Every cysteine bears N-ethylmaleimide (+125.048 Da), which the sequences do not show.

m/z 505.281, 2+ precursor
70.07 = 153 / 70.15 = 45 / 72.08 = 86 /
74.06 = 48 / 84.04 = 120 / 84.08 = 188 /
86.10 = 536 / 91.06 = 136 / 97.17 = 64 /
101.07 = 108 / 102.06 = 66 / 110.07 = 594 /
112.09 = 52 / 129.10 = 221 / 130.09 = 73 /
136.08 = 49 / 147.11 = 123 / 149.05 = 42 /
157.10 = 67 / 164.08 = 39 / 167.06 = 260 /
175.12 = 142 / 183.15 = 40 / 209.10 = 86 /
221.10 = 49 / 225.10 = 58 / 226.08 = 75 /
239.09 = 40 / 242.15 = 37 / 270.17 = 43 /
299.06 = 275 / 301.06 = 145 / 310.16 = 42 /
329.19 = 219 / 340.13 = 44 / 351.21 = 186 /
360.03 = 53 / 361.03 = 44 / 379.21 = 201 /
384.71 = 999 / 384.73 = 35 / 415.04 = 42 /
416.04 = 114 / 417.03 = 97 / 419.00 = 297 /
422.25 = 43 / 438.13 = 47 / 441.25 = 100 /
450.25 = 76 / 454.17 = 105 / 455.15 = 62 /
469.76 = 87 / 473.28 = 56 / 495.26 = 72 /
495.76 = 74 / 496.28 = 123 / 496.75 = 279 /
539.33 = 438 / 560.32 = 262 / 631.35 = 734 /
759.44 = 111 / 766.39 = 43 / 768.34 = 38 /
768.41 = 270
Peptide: AGIHASLNAR, high
Theoretical neutral mass: 1008.5465 Da
Intensity explained: 50%
Bond coverage: 7 of 9
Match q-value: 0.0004
Organism: Drosophila melanogaster
Measured neutral mass: 1008.547 Da
Order not shown by the fragments: L7-A9
Peaks accounted for: y1 +R at 175.12, y4 +LNA at 473.28, y5 +S at 560.32, y6 +A at 631.35, y7 +H at 768.41, y7^2 at 384.71, y8^2 +I at 441.25, y9^2 +G at 469.76, b3 +AGI at 242.15, b4 +H at 379.21, b5 +A at 450.25, a2 at 101.07, a4 at 351.21, a5 at 422.25, precursor-18^2 at 496.28, internal-HA at 209.10, Imm-L/I at 86.10, Imm-H at 110.07, Imm-R-17 at 112.09

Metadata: The material is from Drosophila melanogaster. The sample: strain: S2R+; material: cells; genotype: control knockdown (lacZ dsRNA). enzyme=trypsin. MS instrument: Q Exactive Plus | fragmentation: HCD.